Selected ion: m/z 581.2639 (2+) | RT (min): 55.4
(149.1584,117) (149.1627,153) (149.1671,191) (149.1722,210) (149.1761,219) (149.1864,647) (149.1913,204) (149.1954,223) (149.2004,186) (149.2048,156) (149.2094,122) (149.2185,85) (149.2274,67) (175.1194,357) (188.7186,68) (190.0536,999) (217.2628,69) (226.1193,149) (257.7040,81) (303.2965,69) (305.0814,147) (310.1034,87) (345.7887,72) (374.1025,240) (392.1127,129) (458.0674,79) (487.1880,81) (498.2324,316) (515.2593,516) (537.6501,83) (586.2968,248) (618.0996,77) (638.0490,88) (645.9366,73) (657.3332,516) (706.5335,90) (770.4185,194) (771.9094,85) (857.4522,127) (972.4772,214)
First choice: [Acetyl]-M[Oxidation]DSLAAPQDR [secure, 99%]
Modified residues: acetylation on the N-terminus and oxidation on M1
Formula: C46H76N14O19S
Monoisotopic mass: 1160.5132 Da
From protein: Septin (Gm49601, A0A338P6R8)
Residues: 1-10
Species: Mus musculus
Measured neutral mass: 1160.513 Da
Ion assignments: 175.1194 -> y1, 515.2593 -> y4, 586.2968 -> y5, 657.3332 -> y6, 770.4185 -> y7, 857.4522 -> y8, 972.4772 -> y9, 190.0536 -> b1, 305.0814 -> b2, 392.1127 -> b3, 498.2324 -> y4-NH3, 374.1025 -> b3-H2O, 487.1880 -> b4-H2O, 226.1193 -> internal PQ

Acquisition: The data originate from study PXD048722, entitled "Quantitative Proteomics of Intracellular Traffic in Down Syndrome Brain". organism=Mus musculus. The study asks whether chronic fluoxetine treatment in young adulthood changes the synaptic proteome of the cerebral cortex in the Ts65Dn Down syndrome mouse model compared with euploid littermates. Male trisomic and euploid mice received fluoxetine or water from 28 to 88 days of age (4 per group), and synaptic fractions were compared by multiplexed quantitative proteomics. Recorded for this sample: strain: Ts65Dn x B6C3F1 offspring; material: cerebral cortex synaptic fraction; extract: Triton-insoluble synaptic fraction. Enzymatic digestion was performed using trypsin. Instrument used: Orbitrap Fusion.